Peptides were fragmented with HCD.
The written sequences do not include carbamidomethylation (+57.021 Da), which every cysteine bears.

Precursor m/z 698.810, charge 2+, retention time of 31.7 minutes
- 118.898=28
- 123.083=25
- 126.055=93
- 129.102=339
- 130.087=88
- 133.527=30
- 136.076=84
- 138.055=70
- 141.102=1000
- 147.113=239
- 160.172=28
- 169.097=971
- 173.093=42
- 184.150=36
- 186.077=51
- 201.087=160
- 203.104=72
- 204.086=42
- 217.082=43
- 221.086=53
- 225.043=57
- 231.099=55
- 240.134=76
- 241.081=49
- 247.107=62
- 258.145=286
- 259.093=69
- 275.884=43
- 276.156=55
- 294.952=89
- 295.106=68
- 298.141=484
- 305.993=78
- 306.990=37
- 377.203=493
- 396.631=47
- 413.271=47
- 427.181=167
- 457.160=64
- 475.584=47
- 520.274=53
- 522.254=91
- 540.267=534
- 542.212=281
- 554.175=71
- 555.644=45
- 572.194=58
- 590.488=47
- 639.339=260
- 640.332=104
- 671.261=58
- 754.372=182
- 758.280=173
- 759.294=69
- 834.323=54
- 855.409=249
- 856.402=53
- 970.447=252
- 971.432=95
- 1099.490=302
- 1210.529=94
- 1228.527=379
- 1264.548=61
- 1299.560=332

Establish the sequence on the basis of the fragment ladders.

Precursor m/z 698.810, charge 2+, neutral mass 1395.605 Da.

y ladder, starting at 19.018 for water plus a proton, read from the C-terminus:
y1 147.113: +128.095 = K
y2 276.156: +129.043 = E
y3 377.203: +101.047 = T
y4 540.267: +163.064 = Y
y5 639.339: +99.072 = V
y6 754.372: +115.033 = possibly D
y7 855.409: +101.037 = T
y8 970.447: +115.038 = D
y9 1099.490: +129.043 = E
y10 1228.527: +129.037 = E
y11 1299.560: +71.033 = A
From: last y ion; to: whole peptide (MH+); difference: 97.05 = P

The b ladder begins at 1.007 (a proton) and is read from the N-terminus:
b2 169.097: +168.090 = a gap consistent with A + P
b3 298.141: +129.044 = E
b4 427.181: +129.040 = E
b5 542.212: +115.031 = D
b7 758.280: +216.068 = a gap consistent with D + T, or E + S

So far the sequence reads PAEEDT{115.033}VYTEK, with masses in place of the unread parts.

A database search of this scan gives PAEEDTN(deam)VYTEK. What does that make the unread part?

- N(deam): calculated 115.027, observed 115.033
Peptide mass: 1395.604 Da (calculated).

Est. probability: 0.99
Fragment matches:
  129.102 y(1)-18
  130.087 y(1)-17
  136.076 imm. Y
  141.102 a(2)
  147.113 y(1)
  169.097 b(2)
  173.093 int. AE-28
  201.087 int. AE
  203.104 int. TE-28
  217.082 int. DT
  231.099 int. TE
  241.081 int. EE-18
  258.145 y(2)-18
  259.093 int. EE
  276.156 y(2)
  298.141 b(3)
  377.203 y(3)
  427.181 b(4)
  522.254 y(4)-18
  540.267 y(4)
  542.212 b(5)
  639.339 y(5)
  754.372 y(6)
  758.280 b(7)
  855.409 y(7)
  970.447 y(8)
  1099.490 y(9)
  1210.529 y(10)-18
  1228.527 y(10)
  1299.560 y(11)